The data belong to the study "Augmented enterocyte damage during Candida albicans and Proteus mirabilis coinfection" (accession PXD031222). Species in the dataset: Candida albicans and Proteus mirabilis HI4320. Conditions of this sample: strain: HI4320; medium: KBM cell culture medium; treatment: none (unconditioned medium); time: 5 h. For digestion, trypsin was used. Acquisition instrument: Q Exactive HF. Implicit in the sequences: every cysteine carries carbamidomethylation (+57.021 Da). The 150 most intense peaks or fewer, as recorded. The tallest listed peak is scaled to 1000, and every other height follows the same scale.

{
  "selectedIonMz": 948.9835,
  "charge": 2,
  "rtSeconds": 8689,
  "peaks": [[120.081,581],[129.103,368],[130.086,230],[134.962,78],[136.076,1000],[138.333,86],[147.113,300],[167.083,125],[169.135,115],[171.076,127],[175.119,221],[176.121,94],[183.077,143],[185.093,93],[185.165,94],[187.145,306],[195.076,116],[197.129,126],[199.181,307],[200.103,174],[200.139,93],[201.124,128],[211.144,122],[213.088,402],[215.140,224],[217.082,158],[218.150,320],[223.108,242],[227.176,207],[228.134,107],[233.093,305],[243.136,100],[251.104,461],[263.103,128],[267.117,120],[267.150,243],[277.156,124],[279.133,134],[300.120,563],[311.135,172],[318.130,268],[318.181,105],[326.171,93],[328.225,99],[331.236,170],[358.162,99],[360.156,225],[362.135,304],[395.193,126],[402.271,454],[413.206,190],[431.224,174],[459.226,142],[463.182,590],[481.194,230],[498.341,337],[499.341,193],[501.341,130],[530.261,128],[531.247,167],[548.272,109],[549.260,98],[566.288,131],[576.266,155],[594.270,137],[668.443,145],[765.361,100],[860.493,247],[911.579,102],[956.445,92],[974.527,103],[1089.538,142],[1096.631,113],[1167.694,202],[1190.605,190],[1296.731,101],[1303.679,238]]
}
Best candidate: YSETILTDNPDFVALAK (0.99)
Modifications: none | Mass error: +0.4 ppm | Share of listed intensity explained: 68% | Backbone bonds with an ion: 12 of 16 | Organism: Proteus mirabilis | Measured neutral mass: 1895.952 Da
Ion assignments: 147.113: y1 +K | 218.150: y2 +A | 331.236: y3 +L | 402.271: y4 +A | 501.341: y5 +V | 860.493: y8 +PDF | 974.527: y9 +N | 1089.538: y10 +D | 1190.605: y11 +T | 1303.679: y12 +L | 251.104: b2 +YS | 481.194: b4 +ET | 594.270: b5 +I | 129.103: y1-H2O | 130.086: y1-NH3 | 200.139: y2-H2O | 201.124: y2-NH3 | 233.093: b2-H2O | 362.135: b3-H2O | 463.182: b4-H2O | 576.266: b5-H2O | 223.108: a2 | 185.093: int. PD-CO | 187.145: int. TI-CO | 197.129: int. TI-H2O | 199.181: int. IL-CO | 213.088: int. PD | 215.140: int. TI | 217.082: int. SE | 227.176: int. IL | 263.103: int. DF | 300.120: int. SET-H2O | 318.130: int. SET | 318.181: int. FVA | 328.225: int. TIL | 360.156: int. PDF | 459.226: int. PDFV | 530.261: int. PDFVA | 120.081: immonium F | 136.076: immonium Y